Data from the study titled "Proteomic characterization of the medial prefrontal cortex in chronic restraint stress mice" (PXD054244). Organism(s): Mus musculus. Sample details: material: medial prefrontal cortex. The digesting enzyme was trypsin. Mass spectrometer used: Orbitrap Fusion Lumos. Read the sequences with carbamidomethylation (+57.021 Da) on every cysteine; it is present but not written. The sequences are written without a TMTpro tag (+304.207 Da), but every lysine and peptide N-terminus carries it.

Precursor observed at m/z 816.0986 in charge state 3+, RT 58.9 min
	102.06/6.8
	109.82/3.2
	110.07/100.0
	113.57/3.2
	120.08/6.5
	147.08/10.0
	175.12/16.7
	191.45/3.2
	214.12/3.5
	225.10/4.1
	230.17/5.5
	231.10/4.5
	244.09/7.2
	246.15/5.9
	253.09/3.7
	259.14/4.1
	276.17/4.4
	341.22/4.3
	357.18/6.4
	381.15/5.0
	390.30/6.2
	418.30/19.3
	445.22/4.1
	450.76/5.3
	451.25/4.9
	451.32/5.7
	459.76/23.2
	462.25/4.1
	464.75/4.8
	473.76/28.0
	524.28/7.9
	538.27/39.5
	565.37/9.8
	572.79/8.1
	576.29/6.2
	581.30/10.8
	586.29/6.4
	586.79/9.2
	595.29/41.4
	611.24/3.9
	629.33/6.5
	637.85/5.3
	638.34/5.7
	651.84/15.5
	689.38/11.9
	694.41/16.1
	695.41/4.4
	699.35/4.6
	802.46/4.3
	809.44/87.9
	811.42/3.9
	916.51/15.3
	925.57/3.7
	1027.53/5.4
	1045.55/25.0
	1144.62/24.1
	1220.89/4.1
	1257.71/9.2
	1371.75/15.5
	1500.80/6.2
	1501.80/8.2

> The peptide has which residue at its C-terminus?
Arginine, symbol R.

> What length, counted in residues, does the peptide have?
A total of 17 residues.

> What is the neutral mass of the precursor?
Mass (neutral) 2445.274 Da, computed as (m/z − 1.00728) × 3.

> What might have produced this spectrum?
1. IFEDHENLVENLLNWTR (near certain, 99%)

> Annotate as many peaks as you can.
102.06 is immonium E, 110.07 is immonium H, 120.08 is immonium F, 175.12 is y1, 244.09 is int EN, 259.14 is y2-17, 276.17 is y2, 341.22 is int NLL, 357.18 is int ENL, 381.15 is int HEN, 390.30 is a1, 418.30 is b1, 445.22 is y3-17, 462.25 is y3, 464.75 is b5-18(2+), 473.76 is b5(2+), 538.27 is b6(2+), 565.37 is b2, 576.29 is y4, 586.29 is b7-18(2+), 586.79 is b7-17(2+), 595.29 is b7(2+), 651.84 is b8(2+), 689.38 is y5, 694.41 is b3, 802.46 is y6, 809.44 is b4, 916.51 is y7, 1027.53 is y8-18, 1045.55 is y8, 1144.62 is y9, 1257.71 is y10, 1371.75 is y11, 1500.80 is y12, 1501.80 is y12 M+1